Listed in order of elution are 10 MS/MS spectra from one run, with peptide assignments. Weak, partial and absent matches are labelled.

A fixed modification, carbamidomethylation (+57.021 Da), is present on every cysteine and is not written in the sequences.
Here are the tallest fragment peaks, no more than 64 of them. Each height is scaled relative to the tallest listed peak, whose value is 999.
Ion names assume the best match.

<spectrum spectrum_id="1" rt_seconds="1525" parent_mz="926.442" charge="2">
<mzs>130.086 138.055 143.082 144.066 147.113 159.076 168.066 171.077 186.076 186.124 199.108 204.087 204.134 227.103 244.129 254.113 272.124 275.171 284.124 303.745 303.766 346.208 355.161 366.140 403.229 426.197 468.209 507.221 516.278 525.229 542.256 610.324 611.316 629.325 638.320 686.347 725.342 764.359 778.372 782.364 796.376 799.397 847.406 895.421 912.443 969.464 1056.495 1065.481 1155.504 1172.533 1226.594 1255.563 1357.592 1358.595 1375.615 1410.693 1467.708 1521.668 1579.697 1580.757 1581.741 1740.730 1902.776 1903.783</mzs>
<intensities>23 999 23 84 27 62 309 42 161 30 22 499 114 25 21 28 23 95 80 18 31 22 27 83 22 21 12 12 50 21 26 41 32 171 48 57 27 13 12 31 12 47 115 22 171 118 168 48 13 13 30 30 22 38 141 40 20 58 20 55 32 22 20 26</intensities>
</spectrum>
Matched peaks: 147.113 (y_1 +K); 204.134 (y_2 +G); 275.171 (y_3 +A); 346.208 (y_4 +A); 403.229 (y_5 +G); 516.278 (y_6 +P[Oxidation]); 629.325 (y_7 +P[Oxidation]); 686.347 (y_8 +G); 799.397 (y_9 +P[Oxidation]); 912.443 (y_10 +P[Oxidation]); 969.464 (y_11 +G); 1056.495 (y_12 +S); 1226.594 (y_14 +GI); 1410.693 (y_16 +PS); 1467.708 (y_17 +G); 1580.757 (y_18 +P[Oxidation]); 847.406 (y_19^2+ +P[Oxidation]); 159.076 (b_2 +TG); 272.124 (b_3 +P[Oxidation]); 796.376 (b_9); 130.086 (y_1-17); 186.124 (y_2-18); 782.364 (y_9-17); 895.421 (y_10-17); 254.113 (b_3-18); 778.372 (b_9-18); 244.129 (a_3); 284.124 (GP[Oxidation]P[Oxidation] internal); 355.161 (P[Oxidation]GPS internal); 426.197 (P[Oxidation]P[Oxidation]GAA internal); 468.209 (P[Oxidation]P[Oxidation]GPS internal); 525.229 (P[Oxidation]P[Oxidation]GPSG internal)
Peptide matches:
  TGP[Oxidation]P[Oxidation]GPSGISGP[Oxidation]P[Oxidation]GP[Oxidation]P[Oxidation]GAAGK (confidence 0.90)
Modified residues: oxidation on P3, oxidation on P4, oxidation on P12, oxidation on P13, oxidation on P15 and oxidation on P16
Bond coverage: 17 of 20

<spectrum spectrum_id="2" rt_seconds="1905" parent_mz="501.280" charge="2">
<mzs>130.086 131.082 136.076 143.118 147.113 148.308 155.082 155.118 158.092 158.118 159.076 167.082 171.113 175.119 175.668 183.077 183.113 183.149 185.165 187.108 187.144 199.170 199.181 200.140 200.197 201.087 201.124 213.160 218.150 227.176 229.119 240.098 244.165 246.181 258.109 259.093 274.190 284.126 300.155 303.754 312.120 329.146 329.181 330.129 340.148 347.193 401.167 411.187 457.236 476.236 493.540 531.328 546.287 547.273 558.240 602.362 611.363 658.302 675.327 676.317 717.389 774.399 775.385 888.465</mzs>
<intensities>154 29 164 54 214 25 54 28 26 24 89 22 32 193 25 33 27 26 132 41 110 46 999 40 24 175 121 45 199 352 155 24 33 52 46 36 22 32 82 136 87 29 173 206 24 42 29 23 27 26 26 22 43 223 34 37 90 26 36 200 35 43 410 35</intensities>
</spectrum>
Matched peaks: 147.113 (y_1 +K); 218.150 (y_2 +A); 347.193 (y_3 +Q[Deamidated]); 476.236 (y_4 +E); 547.273 (y_5 +A); 676.317 (y_6 +E); 775.385 (y_7 +V); 888.465 (y_8 +L); 227.176 (b_2 +LL); 130.086 (y_1-17); 200.140 (y_2-18); 201.124 (y_2-17); 329.181 (y_3-18); 658.302 (y_6-18); 199.181 (a_2); 183.077 (EA-18 internal); 185.165 (LV-28 internal); 201.087 (EA internal); 213.160 (LV internal); 229.119 (VE internal); 259.093 (EQ[Deamidated] internal); 300.155 (VEA internal); 312.120 (EAE-18 internal); 330.129 (EAE internal); 401.167 (AEQ[Deamidated]A internal)
Peptide matches:
  LLVEAEQ[Deamidated]AK (confidence 0.99)
Modified residues: deamidation on Q7
Bond coverage: 8 of 8

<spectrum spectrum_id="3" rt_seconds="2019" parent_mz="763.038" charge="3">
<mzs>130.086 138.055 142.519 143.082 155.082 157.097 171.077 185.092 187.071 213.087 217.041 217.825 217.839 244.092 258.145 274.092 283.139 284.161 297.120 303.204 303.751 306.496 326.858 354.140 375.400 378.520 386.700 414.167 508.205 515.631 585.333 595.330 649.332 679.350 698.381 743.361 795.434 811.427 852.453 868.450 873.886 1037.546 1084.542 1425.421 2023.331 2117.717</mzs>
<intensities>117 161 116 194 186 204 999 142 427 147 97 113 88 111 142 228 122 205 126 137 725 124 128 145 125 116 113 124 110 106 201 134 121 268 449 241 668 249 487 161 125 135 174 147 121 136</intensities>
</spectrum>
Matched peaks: 303.204 (y_3 +GVK); 585.333 (y_6 +GPQ); 698.381 (y_7 +P[Oxidation]); 795.434 (y_8 +P); 852.453 (y_9 +G); 187.071 (b_2 +GE); 244.092 (b_3 +G); 130.086 (y_1-17); 354.140 (b_5-18); 283.139 (GPQ internal); 284.161 (P[Oxidation]GI internal)
Peptide matches:
  GEGGAP[Oxidation]GIAGPP[Oxidation]GGSGP[Oxidation]AGPP[Oxidation]GPQGVK (confidence 0.15)
  GEGGAP[Oxidation]GIAGP[Oxidation]P[Oxidation]GGSGPAGPP[Oxidation]GPQGVK (confidence 0.15)

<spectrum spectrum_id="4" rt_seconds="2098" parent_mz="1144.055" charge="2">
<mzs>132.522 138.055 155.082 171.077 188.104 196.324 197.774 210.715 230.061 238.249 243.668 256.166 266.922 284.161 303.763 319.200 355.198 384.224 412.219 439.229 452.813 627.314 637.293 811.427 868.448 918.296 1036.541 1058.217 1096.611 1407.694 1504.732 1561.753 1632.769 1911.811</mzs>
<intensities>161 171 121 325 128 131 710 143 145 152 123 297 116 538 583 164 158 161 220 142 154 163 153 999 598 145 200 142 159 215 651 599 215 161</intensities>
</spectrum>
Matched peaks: 811.427 (y_8); 868.448 (y_9 +G); 1036.541 (y_11 +PA); 1504.732 (y_17); 1561.753 (y_18 +G); 637.293 (b_8-18); 284.161 (P[Oxidation]GI internal); 355.198 (AP[Oxidation]GI internal); 412.219 (P[Oxidation]GIAG internal)
Peptide matches:
  GEGGAP[Oxidation]GIAGPP[Oxidation]GGSGPAGP[Oxidation]P[Oxidation]GPQGVK (confidence 0.15)
  GEGGAP[Oxidation]GIAGPP[Oxidation]GGSGPAGPP[Oxidation]GP[Oxidation]QGVK (confidence 0.15)

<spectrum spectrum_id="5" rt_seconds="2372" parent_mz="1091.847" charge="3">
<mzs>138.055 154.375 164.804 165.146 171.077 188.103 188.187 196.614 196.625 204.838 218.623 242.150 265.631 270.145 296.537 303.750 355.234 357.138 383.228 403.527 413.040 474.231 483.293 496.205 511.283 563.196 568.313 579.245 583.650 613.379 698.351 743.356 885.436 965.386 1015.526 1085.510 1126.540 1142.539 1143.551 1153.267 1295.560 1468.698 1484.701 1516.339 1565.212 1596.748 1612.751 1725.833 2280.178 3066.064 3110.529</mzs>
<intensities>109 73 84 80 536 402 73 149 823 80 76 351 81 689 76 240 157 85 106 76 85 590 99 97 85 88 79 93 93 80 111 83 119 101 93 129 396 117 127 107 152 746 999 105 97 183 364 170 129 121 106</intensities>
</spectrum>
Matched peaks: no ion series assigned
Peptide matches: no reliable match

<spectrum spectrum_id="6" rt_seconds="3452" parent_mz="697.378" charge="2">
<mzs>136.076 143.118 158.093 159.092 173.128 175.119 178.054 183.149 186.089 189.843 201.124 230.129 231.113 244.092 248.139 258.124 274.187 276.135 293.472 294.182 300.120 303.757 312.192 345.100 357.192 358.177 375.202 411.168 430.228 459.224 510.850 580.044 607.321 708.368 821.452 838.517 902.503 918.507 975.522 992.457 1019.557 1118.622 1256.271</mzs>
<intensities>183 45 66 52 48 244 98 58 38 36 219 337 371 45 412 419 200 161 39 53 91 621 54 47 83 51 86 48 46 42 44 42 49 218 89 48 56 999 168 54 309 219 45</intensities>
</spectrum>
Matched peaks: 175.119 (y_1 +R); 607.321 (y_5); 708.368 (y_6 +T); 821.452 (y_7 +L); 918.507 (y_8 +P); 1019.557 (y_9 +T); 1118.622 (y_10 +V); 276.135 (b_2 +QF); 375.202 (b_3 +V); 158.093 (y_1-17); 258.124 (b_2-18); 357.192 (b_3-18); 358.177 (b_3-17); 459.224 (b_4-17); 248.139 (a_2); 173.128 (VT-28 internal); 201.124 (VT internal); 294.182 (TPL-18 internal); 312.192 (TPL internal)
Peptide matches:
  QFVTPLTSMTIR (confidence 0.99)
Modified residues: none
Bond coverage: 7 of 11
Termini: one end was not made by the enzyme

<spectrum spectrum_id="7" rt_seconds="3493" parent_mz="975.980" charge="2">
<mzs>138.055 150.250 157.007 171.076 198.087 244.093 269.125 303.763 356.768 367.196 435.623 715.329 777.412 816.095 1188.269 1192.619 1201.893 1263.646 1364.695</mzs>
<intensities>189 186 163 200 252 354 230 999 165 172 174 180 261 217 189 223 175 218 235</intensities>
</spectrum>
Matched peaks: 777.412 (y_7); 1192.619 (y_11); 1263.646 (y_12 +A); 1364.695 (y_13 +T); 244.093 (b_3 +EGG)
Peptide matches:
  EGGADGVTATNTVSGLMELK selected as M+1 (confidence 0.90)
Modified residues: none
Bond coverage: 5 of 19

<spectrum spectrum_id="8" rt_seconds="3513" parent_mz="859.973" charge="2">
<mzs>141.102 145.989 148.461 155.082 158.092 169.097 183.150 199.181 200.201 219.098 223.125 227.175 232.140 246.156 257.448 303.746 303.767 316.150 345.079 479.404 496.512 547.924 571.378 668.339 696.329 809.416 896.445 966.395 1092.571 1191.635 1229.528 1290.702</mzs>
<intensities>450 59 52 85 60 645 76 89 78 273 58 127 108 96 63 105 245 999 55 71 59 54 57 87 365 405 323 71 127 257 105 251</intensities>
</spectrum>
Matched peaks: 219.098 (y_2 +AE); 316.150 (y_3 +P); 696.329 (b_7); 809.416 (b_8 +I); 896.445 (b_9 +S); 1092.571 (b_11 +PV); 1191.635 (b_12 +V); 1290.702 (b_13 +V); 668.339 (a_7); 141.102 (PA-28 internal); 169.097 (PA internal)
Peptide matches:
  ASALSEHISPVVVIPAE (confidence 0.99)
Modified residues: none
Bond coverage: 8 of 16
Termini: one end was not made by the enzyme

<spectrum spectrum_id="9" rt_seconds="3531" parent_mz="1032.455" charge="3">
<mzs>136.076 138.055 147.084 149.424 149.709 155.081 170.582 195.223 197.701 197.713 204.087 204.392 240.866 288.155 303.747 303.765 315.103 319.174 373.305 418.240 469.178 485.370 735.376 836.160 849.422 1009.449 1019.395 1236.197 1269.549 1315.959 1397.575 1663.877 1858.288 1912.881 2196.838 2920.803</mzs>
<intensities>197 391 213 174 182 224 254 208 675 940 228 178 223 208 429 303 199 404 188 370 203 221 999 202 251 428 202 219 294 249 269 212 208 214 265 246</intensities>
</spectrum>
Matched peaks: 319.174 (y_3 +GSR); 418.240 (y_4 +V); 735.376 (y_7 +PGY); 849.422 (y_8 +N); 1009.449 (y_9 +C); 1397.575 (y_12 +ECV); 136.076 (imm(Y))
Peptide matches:
  QFASSCYQDPGTLQLECVCNPGYVGSR selected as M+2 (confidence 0.35)
  QFASSCYQDPGTLQ[Deamidated]LECVCNPGYVGSR selected as M+1 (confidence 0.10)
  QFASSCYQ[Deamidated]DPGTLQLECVCNPGYVGSR selected as M+1 (confidence 0.10)
  Q[Deamidated]FASSCYQDPGTLQLECVCNPGYVGSR selected as M+1 (confidence 0.05)

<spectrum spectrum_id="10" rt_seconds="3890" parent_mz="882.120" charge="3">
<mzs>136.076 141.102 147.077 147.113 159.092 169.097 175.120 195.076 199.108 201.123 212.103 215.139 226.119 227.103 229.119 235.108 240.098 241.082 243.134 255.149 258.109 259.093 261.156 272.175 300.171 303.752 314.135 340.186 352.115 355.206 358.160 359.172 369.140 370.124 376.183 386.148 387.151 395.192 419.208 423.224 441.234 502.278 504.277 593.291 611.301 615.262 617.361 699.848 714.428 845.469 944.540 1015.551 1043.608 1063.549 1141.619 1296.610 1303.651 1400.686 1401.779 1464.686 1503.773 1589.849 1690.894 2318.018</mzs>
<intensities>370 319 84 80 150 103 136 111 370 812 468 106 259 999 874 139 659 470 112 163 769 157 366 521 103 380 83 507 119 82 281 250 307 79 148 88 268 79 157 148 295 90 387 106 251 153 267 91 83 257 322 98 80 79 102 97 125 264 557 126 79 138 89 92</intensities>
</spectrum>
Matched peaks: 147.113 (y_1 +K); 261.156 (y_3 +GG); 376.183 (y_4 +N[Deamidated]); 504.277 (y_5 +K); 617.361 (y_6 +I); 845.469 (y_8 +EV); 944.540 (y_9 +V); 1043.608 (y_10 +V); 1401.779 (y_13 +PNF); 1589.849 (y_15 +ST); 1690.894 (y_16 +T); 1015.551 (y_19^2+ +PEL); 229.119 (b_2 +VE); 358.160 (b_3 +E); 615.262 (b_5 +QE); 201.123 (a_2); 340.186 (PEL internal); 359.172 (PNF internal); 369.140 (EEQ-18 internal); 387.151 (EEQ internal); 441.234 (PELT internal)
Peptide matches:
  VEEQEPELTSTPNFVVEVIKN[Deamidated]GGK (confidence 0.99)
Modified residues: deamidation on N21
Bond coverage: 14 of 23

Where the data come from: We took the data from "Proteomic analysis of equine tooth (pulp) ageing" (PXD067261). Material from Equus caballus was analysed. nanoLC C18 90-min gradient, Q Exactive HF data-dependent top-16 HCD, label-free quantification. Cleavage enzyme: trypsin. MS/MS acquired on Q Exactive HF.